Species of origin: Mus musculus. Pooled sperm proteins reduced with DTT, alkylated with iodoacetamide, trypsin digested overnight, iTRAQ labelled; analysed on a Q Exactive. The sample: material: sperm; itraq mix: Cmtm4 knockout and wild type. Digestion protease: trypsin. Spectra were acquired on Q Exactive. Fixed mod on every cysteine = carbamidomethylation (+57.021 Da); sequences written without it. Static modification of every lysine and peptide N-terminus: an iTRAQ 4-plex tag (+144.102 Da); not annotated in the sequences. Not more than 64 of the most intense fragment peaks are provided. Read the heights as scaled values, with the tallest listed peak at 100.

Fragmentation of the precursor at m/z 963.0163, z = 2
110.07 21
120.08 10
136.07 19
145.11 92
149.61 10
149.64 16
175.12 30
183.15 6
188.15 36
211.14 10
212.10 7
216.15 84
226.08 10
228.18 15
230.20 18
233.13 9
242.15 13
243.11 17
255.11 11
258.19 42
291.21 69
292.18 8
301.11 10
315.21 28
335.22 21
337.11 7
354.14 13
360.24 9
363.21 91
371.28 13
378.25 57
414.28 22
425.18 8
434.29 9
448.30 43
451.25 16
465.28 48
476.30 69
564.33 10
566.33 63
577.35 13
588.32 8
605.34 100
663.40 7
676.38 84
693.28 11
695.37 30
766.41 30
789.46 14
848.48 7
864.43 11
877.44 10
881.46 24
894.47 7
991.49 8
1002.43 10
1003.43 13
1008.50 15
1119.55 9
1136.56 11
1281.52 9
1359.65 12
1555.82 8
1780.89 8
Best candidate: AFLEALQNQAETSSK (confident)
Modified residues: only the fixed ones
Elemental formula: C78[13C]6H137N21[15N]2O28
Mass error: +1.8 ppm
Intensity explained: 68%
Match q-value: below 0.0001
Source protein: Heat shock protein 75 kDa, mitochondrial (Trap1, Q9CQN1)
Position in protein: 184-198
Precursor neutral mass: 1924.018 Da
Order not shown by the fragments: none
Matched peaks:
110.07 21 ?
120.08 10 imm F
136.07 19 ?
145.11 92 whole tag
149.61 10 ?
149.64 16 ?
175.12 30 ?
183.15 6 ?
188.15 36 a1
211.14 10 ?
212.10 7 ?
216.15 84 b1
226.08 10 ?
228.18 15 ?
230.20 18 ?
233.13 9 ?
242.15 13 internal LQ
243.11 17 internal QN
255.11 11 ?
258.19 42 ?
291.21 69 y1
292.18 8 ?
301.11 10 ?
315.21 28 ?
335.22 21 a2
337.11 7 ?
354.14 13 ?
360.24 9 y2-H2O
363.21 91 b2
371.28 13 ?
378.25 57 y2
414.28 22 ?
425.18 8 ?
434.29 9 ?
448.30 43 a3
451.25 16 ?
465.28 48 y3
476.30 69 b3
564.33 10 ?
566.33 63 y4
577.35 13 a4
588.32 8 ?
605.34 100 b4
663.40 7 ?
676.38 84 b5
693.28 11 ?
695.37 30 y5
766.41 30 y6
789.46 14 b6
848.48 7 ?
864.43 11 ?
877.44 10 y7-NH3
881.46 24 ?
894.47 7 y7
991.49 8 y8-NH3
1002.43 10 ?
1003.43 13 ?
1008.50 15 y8
1119.55 9 y9-NH3
1136.56 11 y9
1281.52 9 ?
1359.65 12 ?
1555.82 8 ?
1780.89 8 ?